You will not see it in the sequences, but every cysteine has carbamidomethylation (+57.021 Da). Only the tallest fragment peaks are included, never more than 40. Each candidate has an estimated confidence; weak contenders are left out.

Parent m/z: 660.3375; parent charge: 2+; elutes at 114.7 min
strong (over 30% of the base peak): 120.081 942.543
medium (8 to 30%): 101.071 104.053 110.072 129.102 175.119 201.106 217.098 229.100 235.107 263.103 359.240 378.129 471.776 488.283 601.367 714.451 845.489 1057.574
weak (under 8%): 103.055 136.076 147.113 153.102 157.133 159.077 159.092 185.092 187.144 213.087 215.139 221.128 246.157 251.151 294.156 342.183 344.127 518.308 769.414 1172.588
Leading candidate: FDDPMLLELAR
Est. probability: 99%
Modifications: none; Elemental formula: C59H94N14O18S; Calculated monoisotopic mass: 1318.6591 Da; Intensity explained: 77%; Bonds covered: 10 of 10; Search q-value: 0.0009; Taxon: Nematostella vectensis; Neutral mass: 1318.660 Da; Cleavage: one end was not made by the enzyme; Order taken from the database: none
Peak labels: 175.119 y1+ +R; 246.157 y2+ +A; 359.240 y3+ +L; 488.283 y4+ +E; 601.367 y5+ +L; 714.451 y6+ +L; 845.489 y7+ +M; 942.543 y8+ +P; 471.776 y8++; 1057.574 y9+ +D; 1172.588 y10+ +D; 263.103 b2+ +FD; 378.129 b3+ +D; 235.107 a2+; 185.092 internal-DP-CO; 201.106 internal-PM-CO; 213.087 internal-DP; 229.100 internal-PM; 342.183 internal-PML; 344.127 internal-DPM; 104.053 imm. M; 120.081 imm. F

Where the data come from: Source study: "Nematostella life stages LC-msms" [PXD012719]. The sample derives from Nematostella vectensis. Protein cleavage by trypsin. The fragmentation method was HCD, and the measurements were made on Q Exactive.